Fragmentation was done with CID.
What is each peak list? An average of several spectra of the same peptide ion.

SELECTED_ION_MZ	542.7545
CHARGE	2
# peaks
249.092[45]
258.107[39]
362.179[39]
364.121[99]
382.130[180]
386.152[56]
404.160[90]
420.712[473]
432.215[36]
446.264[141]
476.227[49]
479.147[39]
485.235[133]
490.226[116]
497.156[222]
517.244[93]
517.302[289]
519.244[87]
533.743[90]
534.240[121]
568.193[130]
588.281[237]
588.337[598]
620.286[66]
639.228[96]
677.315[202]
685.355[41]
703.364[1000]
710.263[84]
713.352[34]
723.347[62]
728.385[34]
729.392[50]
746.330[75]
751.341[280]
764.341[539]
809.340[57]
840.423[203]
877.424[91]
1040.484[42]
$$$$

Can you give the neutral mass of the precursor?
(m/z − 1.00728) × 2 = 1083.494 Da.

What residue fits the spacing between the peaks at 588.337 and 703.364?
The step is 115.027; aspartate (D) has residue mass 115.027 and matches it.

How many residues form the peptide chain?
Peptide length = 10 residues.

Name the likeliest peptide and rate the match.
  DEHDAAAVTR: firm

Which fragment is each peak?
int DAA = 258.107 | b_3-H2O = 364.121 | b_3 = 382.130 | y_8++ = 420.712 | y_4 = 446.264 | y_9-H2O++ = 476.227 | b_4-H2O = 479.147 | y_9++ = 485.235 | b_4 = 497.156 | y_5 = 517.302 | p-H2O++ = 533.743 | b_5 = 568.193 | y_6 = 588.337 | b_6 = 639.228 | y_7-H2O = 685.355 | y_7 = 703.364 | b_7 = 710.263 | y_8 = 840.423

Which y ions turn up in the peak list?
y4, y5, y6, y7, y8 and y9.

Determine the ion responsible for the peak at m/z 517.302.
The peak at m/z 517.302 belongs to y_5, i.e. the last 5 residues (AAVTR), charge 1+.

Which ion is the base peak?
The ion at m/z 703.364 is y_7, corresponding to the last 7 residues (DAAAVTR), charge 1+.